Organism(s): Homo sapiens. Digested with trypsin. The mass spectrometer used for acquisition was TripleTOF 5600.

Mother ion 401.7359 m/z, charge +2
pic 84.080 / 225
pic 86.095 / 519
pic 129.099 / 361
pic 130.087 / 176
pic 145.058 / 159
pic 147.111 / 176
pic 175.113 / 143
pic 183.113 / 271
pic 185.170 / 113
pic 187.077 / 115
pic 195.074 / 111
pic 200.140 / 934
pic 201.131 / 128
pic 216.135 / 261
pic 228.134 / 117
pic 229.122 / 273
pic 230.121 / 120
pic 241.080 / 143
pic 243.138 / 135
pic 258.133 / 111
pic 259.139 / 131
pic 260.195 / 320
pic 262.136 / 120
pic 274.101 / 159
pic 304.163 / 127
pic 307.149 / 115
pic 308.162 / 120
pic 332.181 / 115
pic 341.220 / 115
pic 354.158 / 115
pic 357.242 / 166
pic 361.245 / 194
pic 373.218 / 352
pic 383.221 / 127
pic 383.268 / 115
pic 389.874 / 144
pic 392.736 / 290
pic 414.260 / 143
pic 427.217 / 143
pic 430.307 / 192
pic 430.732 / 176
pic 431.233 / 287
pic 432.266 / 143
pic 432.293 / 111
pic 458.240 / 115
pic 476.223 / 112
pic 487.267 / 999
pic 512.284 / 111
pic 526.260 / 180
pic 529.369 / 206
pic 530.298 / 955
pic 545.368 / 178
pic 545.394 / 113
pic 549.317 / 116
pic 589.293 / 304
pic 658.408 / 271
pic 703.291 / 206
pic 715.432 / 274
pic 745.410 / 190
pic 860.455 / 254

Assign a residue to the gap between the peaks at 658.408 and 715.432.
A difference of 57.024 is observed; it matches glycine (G), residue mass 57.021.

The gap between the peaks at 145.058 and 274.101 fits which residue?
Difference 129.043, in line with glutamate (E) (residue mass 129.043).

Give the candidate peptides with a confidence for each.
SGEVAVLK
Confidence: firm

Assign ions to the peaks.
mz,ion
84.080,imm. K-NH3
86.095,imm. L/I
130.087,y1-NH3
145.058,b2
147.111,y1
260.195,y2
274.101,b3
392.736,parent-H2O(2+)
430.307,y4
529.369,y5
658.408,y6
715.432,y7

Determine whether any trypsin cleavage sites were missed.
None.

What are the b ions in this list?
b2 and b3.

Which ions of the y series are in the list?
y1, y2, y4, y5, y6 and y7.